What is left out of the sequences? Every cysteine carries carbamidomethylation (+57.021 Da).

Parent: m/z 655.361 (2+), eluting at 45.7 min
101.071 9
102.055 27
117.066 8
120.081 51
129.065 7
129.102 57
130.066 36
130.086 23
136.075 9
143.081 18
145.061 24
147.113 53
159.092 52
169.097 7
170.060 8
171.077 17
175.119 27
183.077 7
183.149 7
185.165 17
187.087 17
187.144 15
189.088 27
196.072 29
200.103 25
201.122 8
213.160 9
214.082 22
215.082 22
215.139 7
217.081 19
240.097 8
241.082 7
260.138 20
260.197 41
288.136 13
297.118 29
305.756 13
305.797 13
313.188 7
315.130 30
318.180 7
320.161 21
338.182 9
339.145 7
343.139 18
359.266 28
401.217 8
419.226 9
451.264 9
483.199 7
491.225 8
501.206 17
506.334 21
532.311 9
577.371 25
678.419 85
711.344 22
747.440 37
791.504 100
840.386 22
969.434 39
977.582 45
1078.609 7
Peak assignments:
- a2, 117.066
- F immonium, 120.081
- y1-H2O, 129.102
- y1-NH3, 130.086
- b2, 145.061
- y1, 147.113
- W immonium, 159.092
- internal-ST-H2O, 171.077
- internal-VL-CO, 185.165
- internal-LT-CO, 187.144
- internal-ST, 189.088
- internal-VL, 213.160
- b3-H2O, 214.082
- internal-LT, 215.139
- internal-TW-CO, 260.138
- y2, 260.197
- internal-TW, 288.136
- b4-H2O, 315.130
- internal-AFV, 318.180
- internal-TAF, 320.161
- y3, 359.266
- internal-TWL, 401.217
- internal-TAFV, 419.226
- b5-H2O, 501.206
- y4, 506.334
- y5, 577.371
- y6, 678.419
- y7, 791.504
- y8, 977.582
What it could be:
1) GSSTWLTAFVLK	99%
Modifications: none
Neutral mass: 1308.707 Da

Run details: The sample was taken from Homo sapiens. The study characterises the protein composition of HDL particles isolated from plasma of non-diabetic hemodialysis patients and compares it with HDL from healthy potential kidney donors. Label-free quantification identifies HDL proteins that are more or less abundant in hemodialysis patients. Sample conditions: material: HDL from plasma; clinical group: healthy control (potential kidney donor). Cleaved with trypsin. Recorded on Q Exactive.